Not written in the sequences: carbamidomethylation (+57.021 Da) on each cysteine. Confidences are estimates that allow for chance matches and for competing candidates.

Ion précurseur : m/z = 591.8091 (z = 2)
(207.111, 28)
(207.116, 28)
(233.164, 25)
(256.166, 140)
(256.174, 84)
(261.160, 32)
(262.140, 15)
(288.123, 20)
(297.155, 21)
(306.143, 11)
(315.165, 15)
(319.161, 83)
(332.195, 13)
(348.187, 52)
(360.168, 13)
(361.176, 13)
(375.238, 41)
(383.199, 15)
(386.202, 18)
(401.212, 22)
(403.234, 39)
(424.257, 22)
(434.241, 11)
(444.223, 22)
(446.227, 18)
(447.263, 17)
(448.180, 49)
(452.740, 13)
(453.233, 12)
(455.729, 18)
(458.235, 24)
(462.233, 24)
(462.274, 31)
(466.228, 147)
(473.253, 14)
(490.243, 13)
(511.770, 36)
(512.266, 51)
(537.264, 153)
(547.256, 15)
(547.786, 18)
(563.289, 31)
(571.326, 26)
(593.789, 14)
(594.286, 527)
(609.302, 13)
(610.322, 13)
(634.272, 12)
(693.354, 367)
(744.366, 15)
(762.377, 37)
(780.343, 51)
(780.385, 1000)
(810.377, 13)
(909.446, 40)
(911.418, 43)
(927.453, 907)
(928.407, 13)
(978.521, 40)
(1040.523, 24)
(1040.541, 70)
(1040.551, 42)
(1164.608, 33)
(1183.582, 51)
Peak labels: 262.140 y_2; 319.161 y_3; 466.228 y_4; 537.264 y_5; 594.286 y_6; 693.354 y_7; 780.385 y_8; 927.453 y_9; 1040.541 y_10; 256.166 b_3; 403.234 b_4; 762.377 y_8-H2O; 909.446 y_9-H2O; 511.770 y_10-H2O²⁺; 571.326 b_6-H2O; 375.238 a_4; 233.164 int. IF-CO; 261.160 int. IF; 315.165 int. SVGA; 332.195 int. AIF
Candidates:
1. AAIFSVGAFGDK	0.99
Modifications: none | Molecular formula: C55H83N13O16 | Calculated mass: 1181.6081 Da | Cleavages seen: 9 of 11 | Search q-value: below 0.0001 | Organism: Akkermansia muciniphila | Measured neutral mass: 1181.604 Da | Residues the ladder does not order: D11-K12

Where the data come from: The specimen is from Akkermansia muciniphila ATCC BAA-835. Cleavage enzyme: trypsin. The data come from timsTOF Pro.